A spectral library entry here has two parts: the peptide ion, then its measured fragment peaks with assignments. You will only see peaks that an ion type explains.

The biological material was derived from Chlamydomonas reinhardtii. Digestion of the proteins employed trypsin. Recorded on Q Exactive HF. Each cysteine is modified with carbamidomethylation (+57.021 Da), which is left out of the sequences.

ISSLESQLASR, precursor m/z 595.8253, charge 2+
173.128	6	a(2)
201.123	4	b(2)
270.144	7	b(3)-18
333.189	3	y(3)
446.274	5	y(4)
574.331	4	y(5)
661.360	63	y(6)
772.399	18	y(7)-18
790.405	83	y(7)
903.484	27	y(8)
972.514	6	y(9)-18
990.521	86	y(9)
1059.538	9	y(10)-18
1077.552	100	y(10)
Confidence in the match: firm, 99%